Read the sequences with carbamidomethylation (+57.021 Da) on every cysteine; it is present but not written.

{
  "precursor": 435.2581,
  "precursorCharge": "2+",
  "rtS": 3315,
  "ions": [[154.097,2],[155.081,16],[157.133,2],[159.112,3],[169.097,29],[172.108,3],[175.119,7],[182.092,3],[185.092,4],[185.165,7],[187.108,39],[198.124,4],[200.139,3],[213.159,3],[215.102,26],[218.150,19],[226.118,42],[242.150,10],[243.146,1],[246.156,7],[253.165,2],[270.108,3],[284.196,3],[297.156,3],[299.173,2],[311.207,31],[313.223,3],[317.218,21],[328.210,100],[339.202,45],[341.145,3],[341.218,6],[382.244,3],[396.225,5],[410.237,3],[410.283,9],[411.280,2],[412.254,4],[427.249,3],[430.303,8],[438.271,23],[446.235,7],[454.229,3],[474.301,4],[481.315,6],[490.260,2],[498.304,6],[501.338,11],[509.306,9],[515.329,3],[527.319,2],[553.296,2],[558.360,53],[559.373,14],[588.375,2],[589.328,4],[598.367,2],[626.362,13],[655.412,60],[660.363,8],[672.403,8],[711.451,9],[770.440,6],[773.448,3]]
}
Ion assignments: 218.150 y2 +AK; 317.218 y3 +V; 430.303 y4 +I; 501.338 y5 +A; 558.360 y6 +G; 655.412 y7 +P; 328.210 y7 2+; 770.440 y8 +D; 215.102 b2 +VD; 553.296 b6; 200.139 y2-H2O; 187.108 a2; 155.081 int(PG); 185.165 int(IV-CO); 213.159 int(IV); 226.118 int(PGA); 242.150 int(GAI); 270.108 int(DPG); 284.196 int(AIV); 339.202 int(PGAI); 341.145 int(DPGA); 341.218 int(GAIV); 438.271 int(PGAIV); 509.306 int(PGAIVA)
Interpretation: VDPGAIVAK
Match confidence: almost certain
Elemental formula: C39H68N10O12
Calculated monoisotopic mass: 868.5018 Da
Error: -0.2 ppm
Matched intensity: 69%
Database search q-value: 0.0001
Protein: DNA-directed RNA polymerase subunit beta' (rpoC, Q9HWC9)

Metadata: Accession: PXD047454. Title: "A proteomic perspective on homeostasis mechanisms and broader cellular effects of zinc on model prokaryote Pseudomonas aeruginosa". Species of origin: Pseudomonas aeruginosa PAO1. Experimental condition: material: cells; medium: M9 minimal medium; time: 16 h (mid-log phase). Enzyme: trypsin. Mass spectrometer used: Q Exactive.